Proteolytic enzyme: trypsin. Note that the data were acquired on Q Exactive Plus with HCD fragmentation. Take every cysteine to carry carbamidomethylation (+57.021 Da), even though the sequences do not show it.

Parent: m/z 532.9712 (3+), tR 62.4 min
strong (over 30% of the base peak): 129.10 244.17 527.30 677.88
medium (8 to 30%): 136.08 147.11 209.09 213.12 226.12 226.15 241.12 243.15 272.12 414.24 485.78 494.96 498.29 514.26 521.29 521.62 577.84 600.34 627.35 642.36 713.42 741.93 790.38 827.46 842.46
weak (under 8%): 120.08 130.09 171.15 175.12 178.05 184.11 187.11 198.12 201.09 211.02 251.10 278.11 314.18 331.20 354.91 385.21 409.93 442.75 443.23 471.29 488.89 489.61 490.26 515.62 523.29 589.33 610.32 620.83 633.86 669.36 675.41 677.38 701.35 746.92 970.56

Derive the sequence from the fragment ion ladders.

Neutral mass 1595.892 Da (precursor m/z 532.9712, 3+).

The y ladder begins at 19.018 (water plus a proton) and is read from the C-terminus:
y1 147.11: +128.09 = K
y2 244.17: +97.06 = P
y4 471.29: +227.12 = perhaps A + R, or L/I + N, or Q + V (order unknown)
y5 600.34: +129.05 = E
y6 713.42: +113.08 = L/I
y7 842.46: +129.04 = E
y8 970.56: +128.10 = K
Delta (MH+ - last y): 626.34 = an unresolved gap

b fragments, read from the N-terminus, starting with one proton (1.007):
b2 243.15: +242.14 = perhaps E + L/I, or K + N (order unknown)
b3 314.18: +71.03 = A
b4 443.23: +129.05 = E
b5 514.26: +71.03 = A
b6 627.35: +113.09 = L/I

These singly charged ions give only part of the sequence: [gap 242.14]AEALKELE[gap 227.12]PK. Each L may be isoleucine.

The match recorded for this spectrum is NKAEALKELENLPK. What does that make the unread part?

242.14 Da is NK, whose residues add up to 242.138.
227.12 Da is NL, whose residues add up to 227.127.
Peptide mass: 1595.888 Da (calculated).

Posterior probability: 0.99
Annotation: 147.11 -> y1; 244.17 -> y2; 471.29 -> y4; 600.34 -> y5; 713.42 -> y6; 842.46 -> y7; 970.56 -> y8; 485.78 -> y8 2+; 577.84 -> y10 2+; 642.36 -> y11 2+; 677.88 -> y12 2+; 741.93 -> y13 2+; 494.96 -> y13 3+; 243.15 -> b2; 314.18 -> b3; 443.23 -> b4; 514.26 -> b5; 627.35 -> b6; 442.75 -> b8 2+; 620.83 -> b11 2+; 677.38 -> b12 2+; 129.10 -> y1-H2O; 130.09 -> y1-NH3; 226.15 -> y2-H2O; 669.36 -> y12-NH3 2+; 226.12 -> b2-NH3; 610.32 -> b6-NH3; 527.30 -> prec-NH3 3+; 201.09 -> internal AE; 272.12 -> internal AEA; 385.21 -> internal AEAL